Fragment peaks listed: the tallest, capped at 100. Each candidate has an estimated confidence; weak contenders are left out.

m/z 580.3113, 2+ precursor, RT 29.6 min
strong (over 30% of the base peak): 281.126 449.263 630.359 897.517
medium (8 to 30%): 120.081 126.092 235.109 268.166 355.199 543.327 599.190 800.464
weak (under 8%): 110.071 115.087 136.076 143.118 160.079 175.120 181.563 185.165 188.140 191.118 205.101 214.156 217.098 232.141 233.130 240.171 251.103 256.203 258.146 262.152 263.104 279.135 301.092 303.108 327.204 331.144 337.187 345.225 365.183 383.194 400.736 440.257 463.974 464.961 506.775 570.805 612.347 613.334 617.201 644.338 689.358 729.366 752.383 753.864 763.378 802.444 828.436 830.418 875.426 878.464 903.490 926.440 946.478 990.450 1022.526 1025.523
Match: FDPK(+42.01)SPTK(+42.01)R (prob. 0.90)
Modifications: acetylation on K4 and acetylation on K8; Precursor mass error: +4.1 ppm; Intensity explained: 70%; Protein match: Nucleoporin POM152 (POM152, P39685); Species: Saccharomyces cerevisiae; Neutral mass: 1158.608 Da
Peaks accounted for: 449.263 y7^2, 630.359 y5, 897.517 y7, 543.327 y4, 268.166 PK(+42.01) internal, 126.092 imm(K(ac)-17), 800.464 y6, 120.081 imm(F), 235.109 a2, 355.199 PK(+42.01)S internal, 240.171 PK(+42.01)-28 internal, 263.104 b2, 175.120 y1, 440.257 y7-18^2, 383.194 DPK(+42.01) internal, 400.736 y6^2, 258.146 K(+42.01)S internal, 143.118 imm(K(ac)), 506.775 y8^2, 612.347 y5-18, 613.334 y5-17, 337.187 PK(+42.01)S-18 internal, 345.225 y2

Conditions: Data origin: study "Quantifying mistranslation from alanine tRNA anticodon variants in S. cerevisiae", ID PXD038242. The sample was prepared from Saccharomyces cerevisiae. Recorded for this sample: material: cells; medium: medium lacking leucine and uracil. enzyme=trypsin. Precursors were fragmented using HCD; instrument: Orbitrap Eclipse.